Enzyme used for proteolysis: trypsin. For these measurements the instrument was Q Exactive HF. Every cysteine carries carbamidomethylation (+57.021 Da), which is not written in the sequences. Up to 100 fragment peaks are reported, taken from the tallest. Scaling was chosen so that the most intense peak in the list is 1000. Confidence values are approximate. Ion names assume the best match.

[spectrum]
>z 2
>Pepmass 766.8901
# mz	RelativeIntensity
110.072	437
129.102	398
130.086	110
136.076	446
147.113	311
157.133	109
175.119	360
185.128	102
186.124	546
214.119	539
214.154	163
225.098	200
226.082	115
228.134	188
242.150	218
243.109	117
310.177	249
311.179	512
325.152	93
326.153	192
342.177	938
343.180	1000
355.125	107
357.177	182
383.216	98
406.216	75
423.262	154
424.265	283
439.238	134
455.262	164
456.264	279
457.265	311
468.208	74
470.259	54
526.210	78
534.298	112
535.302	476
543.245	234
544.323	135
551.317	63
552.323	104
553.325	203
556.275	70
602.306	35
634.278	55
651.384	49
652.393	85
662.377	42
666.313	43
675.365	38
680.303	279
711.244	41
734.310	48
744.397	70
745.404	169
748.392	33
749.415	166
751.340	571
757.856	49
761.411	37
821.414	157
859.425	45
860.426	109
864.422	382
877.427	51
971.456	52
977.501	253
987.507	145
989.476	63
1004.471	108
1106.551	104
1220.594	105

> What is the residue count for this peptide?
Residues: 13.

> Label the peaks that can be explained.
751.340 is y6; 110.072 is Imm-H; 864.422 is y7; 175.119 is y1; 680.303 is y5; 977.501 is y8; 543.245 is y4; 357.177 is internal NEL; 157.133 is a2; 1220.594 is y10; 1106.551 is y9; 185.128 is b2; 383.216 is y3; 556.275 is b5; 470.259 is internal NELI; 734.310 is y6-17; 666.313 is y11-17^2+

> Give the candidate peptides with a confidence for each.
LAQNELIAHCHAR
Reliability: very strong

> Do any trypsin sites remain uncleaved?
None.

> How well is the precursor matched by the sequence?
The m/z calculates to 766.8912, so the error is -1.4 ppm.